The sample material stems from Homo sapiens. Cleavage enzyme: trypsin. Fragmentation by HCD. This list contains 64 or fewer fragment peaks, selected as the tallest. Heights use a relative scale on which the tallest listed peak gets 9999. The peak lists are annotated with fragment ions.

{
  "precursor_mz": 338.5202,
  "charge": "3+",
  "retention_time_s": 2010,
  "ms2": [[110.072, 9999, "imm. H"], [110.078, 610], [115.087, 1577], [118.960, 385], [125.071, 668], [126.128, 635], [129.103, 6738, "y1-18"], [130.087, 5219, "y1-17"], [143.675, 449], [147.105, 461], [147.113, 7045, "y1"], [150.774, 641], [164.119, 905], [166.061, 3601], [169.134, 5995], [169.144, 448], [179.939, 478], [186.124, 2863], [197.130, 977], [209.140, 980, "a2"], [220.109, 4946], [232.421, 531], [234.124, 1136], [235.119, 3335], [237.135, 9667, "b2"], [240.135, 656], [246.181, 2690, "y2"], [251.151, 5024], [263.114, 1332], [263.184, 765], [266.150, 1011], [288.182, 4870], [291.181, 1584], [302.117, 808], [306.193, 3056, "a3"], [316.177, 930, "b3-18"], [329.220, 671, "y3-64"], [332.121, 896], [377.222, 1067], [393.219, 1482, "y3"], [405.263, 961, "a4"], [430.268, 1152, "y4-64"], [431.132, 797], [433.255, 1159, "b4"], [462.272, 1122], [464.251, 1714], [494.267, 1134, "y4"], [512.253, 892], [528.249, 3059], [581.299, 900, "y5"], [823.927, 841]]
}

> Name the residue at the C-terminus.
That is lysine (K).

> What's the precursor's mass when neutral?
The neutral mass is 1012.539 Da, from (m/z − 1.00728) × 3.

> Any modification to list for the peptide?
Yes, specifically oxidation on M7.

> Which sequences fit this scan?
VHPVSTM[Oxidation]VK
Probability correct: 0.99